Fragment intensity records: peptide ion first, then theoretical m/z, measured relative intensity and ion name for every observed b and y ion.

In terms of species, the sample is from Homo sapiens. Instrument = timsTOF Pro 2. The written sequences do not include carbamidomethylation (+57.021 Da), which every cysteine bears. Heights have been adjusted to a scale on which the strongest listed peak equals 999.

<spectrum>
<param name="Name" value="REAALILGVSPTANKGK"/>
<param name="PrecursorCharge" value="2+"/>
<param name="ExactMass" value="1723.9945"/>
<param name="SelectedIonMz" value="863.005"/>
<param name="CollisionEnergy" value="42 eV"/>
<mz>332.23 428.23 715.41 802.44 923.57 958.53 1010.60 1297.78</mz>
<intensity>999 484 552 571 490 397 496 379</intensity>
<ann>"y3" "b4" "y7" "y8" "b9" "y10" "b10" "y13"</ann>
</spectrum>

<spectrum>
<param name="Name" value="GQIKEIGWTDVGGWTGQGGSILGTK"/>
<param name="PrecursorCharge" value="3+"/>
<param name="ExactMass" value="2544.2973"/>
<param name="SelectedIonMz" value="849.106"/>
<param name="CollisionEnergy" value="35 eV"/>
<mz>305.18 418.27 427.27 507.27 509.78 531.35 556.31 564.79 602.82 614.32 618.38 631.33 642.83 659.84 669.39 671.34 675.40 709.38 726.41 732.43 764.38 766.89 814.91 817.41 843.42 860.48 907.45 910.45 912.49 917.51 935.96 938.96 964.47 1007.98 1013.54 1018.55 1064.53 1121.07 1124.07 1128.57 1149.58 1200.10 1204.63 1227.64 1261.65 1284.66 1318.68 1341.68 1417.74 1527.76 1628.81</mz>
<intensity>233 149 190 369 554 321 268 349 392 228 139 286 248 329 220 316 215 205 223 999 301 71 364 248 336 51 268 260 296 852 233 271 180 61 250 645 377 205 210 207 182 197 99 207 61 233 281 162 28 190 202</intensity>
<ann>"y3" "y4" "b4" "b9(2+)" "y11(2+)" "y5" "b5" "b10(2+)" "y12(2+)" "b11(2+)" "y6" "y13(2+)" "b12(2+)" "y14(2+)" "b6" "b13(2+)" "y7" "y15(2+)" "b7" "y8" "b14(2+)" "y16(2+)" "b15(2+)" "y17(2+)" "b16(2+)" "y9" "b17(2+)" "y18(2+)" "b8" "y10" "b18(2+)" "y19(2+)" "b19(2+)" "b20(2+)" "b9" "y11" "b21(2+)" "b22(2+)" "y22(2+)" "b10" "b23(2+)" "b24(2+)" "y12" "b11" "y13" "b12" "y14" "b13" "y15" "b14" "b15"</ann>
</spectrum>

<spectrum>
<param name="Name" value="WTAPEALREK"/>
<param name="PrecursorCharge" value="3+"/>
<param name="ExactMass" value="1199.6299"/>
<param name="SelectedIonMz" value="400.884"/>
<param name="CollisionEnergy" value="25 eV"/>
<mz>276.16 359.17 373.21 421.74 432.26 616.38 745.42 842.47</mz>
<intensity>830 331 868 999 718 531 368 580</intensity>
<ann>"y2" "b3" "y6(2+)" "y7(2+)" "y3" "y5" "y6" "y7"</ann>
</spectrum>

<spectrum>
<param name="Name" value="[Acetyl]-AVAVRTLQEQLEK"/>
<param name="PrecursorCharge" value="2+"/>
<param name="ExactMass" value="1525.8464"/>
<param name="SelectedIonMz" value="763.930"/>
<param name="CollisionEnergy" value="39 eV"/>
<mz>213.12 276.16 284.16 383.23 389.24 517.30 539.33 640.38 646.34 753.46 774.40 881.52 887.48 988.53 1010.56 1138.62 1144.63 1243.70 1251.71 1380.75</mz>
<intensity>385 732 690 623 577 903 347 564 222 999 635 594 313 293 117 456 238 213 268 238</intensity>
<ann>"b2" "y2" "b3" "b4" "y3" "y4" "b5" "b6" "y5" "b7" "y6" "b8" "y7" "y8" "b9" "b10" "y9" "y10" "b11" "b12"</ann>
</spectrum>

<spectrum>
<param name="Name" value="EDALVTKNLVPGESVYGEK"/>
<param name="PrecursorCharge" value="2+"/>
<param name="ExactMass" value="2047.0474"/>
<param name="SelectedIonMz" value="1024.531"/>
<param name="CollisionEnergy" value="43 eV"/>
<mz>316.11 528.27 629.31 965.46 984.54 1064.53 1083.60 1291.65 1552.82</mz>
<intensity>558 968 999 93 643 697 519 449 449</intensity>
<ann>"b3" "b5" "b6" "y9" "b9" "y10" "b10" "y12" "b15"</ann>
</spectrum>

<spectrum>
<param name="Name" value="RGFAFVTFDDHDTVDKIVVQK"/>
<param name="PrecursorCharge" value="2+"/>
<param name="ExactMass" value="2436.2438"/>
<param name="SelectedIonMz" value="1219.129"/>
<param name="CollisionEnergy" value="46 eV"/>
<mz>374.24 714.49 1029.63 1041.52 1608.74</mz>
<intensity>999 975 380 238 674</intensity>
<ann>"y3" "y6" "y9" "b9" "b14"</ann>
</spectrum>

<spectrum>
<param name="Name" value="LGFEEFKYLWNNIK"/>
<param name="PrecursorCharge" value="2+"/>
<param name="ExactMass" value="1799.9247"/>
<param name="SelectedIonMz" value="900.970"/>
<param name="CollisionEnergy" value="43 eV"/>
<mz>260.20 318.18 374.24 447.22 488.28 576.27 674.36 723.33 787.45 851.43 950.51 1014.49 1078.60 1127.58 1225.67 1313.66 1354.72 1483.76</mz>
<intensity>752 500 456 567 481 574 796 635 876 709 302 549 999 617 450 166 456 351</intensity>
<ann>"y2" "b3" "y3" "b4" "y4" "b5" "y5" "b6" "y6" "b7" "y7" "b8" "y8" "b9" "y9" "b10" "y10" "y11"</ann>
</spectrum>

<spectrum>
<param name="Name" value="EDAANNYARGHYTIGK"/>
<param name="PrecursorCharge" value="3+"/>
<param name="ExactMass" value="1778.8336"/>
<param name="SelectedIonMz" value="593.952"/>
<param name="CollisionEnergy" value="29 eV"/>
<mz>245.08 316.11 317.22 418.27 466.26 581.33 583.31 600.26 640.33 681.79 697.35 718.39 732.32 732.87 768.39 775.41 778.30 788.86 817.37 825.90 931.51 1002.55</mz>
<intensity>396 467 631 191 365 436 511 389 999 215 406 225 266 805 433 256 314 341 368 280 303 286</intensity>
<ann>"b2" "b3" "y3" "y4" "y8(2+)" "y5" "y10(2+)" "b11(2+)" "y11(2+)" "b12(2+)" "y12(2+)" "y6" "b13(2+)" "y13(2+)" "y14(2+)" "y7" "b7" "b14(2+)" "b15(2+)" "y15(2+)" "y8" "y9"</ann>
</spectrum>

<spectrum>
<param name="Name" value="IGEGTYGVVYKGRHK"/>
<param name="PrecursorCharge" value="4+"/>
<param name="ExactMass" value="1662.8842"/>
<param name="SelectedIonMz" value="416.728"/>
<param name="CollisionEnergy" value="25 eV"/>
<mz>357.18 394.73 444.26 497.29 522.31 603.84 625.39 682.88 788.45 887.52</mz>
<intensity>523 635 999 793 658 517 870 405 423 793</intensity>
<ann>"b4" "y6(2+)" "y7(2+)" "y4" "y9(2+)" "y10(2+)" "y5" "y12(2+)" "y6" "y7"</ann>
</spectrum>